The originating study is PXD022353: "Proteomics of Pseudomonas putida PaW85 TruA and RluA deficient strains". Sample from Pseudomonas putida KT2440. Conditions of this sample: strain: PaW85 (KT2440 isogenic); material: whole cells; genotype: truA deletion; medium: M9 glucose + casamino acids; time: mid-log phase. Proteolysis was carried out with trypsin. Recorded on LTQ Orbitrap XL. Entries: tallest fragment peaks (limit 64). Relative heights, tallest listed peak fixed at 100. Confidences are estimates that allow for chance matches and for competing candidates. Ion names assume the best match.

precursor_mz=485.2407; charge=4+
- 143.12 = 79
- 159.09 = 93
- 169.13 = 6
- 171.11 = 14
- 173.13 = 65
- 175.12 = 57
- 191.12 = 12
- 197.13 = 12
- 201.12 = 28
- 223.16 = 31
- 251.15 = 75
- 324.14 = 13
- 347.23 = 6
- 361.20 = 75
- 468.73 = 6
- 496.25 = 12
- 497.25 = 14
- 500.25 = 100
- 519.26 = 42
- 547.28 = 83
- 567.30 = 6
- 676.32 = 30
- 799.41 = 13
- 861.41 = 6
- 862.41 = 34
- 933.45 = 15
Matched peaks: 159.09 = imm W, 175.12 = y1, 324.14 = int(WH), 361.20 = y2, 468.73 = b7 2+, 500.25 = b4, 519.26 = b8 2+, 547.28 = y3, 676.32 = y4, 799.41 = b6
Sequence: RVEDLWHTPQEWWR
Assignment confidence: high, 99%
Molecular formula: C90H124N26O23 | Matched intensity: 55% | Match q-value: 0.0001 | Organism: Pseudomonas putida | Precursor neutral mass: 1936.934 Da | Residues whose order the peaks leave open: R1-D4, L5-W6, P9-Q10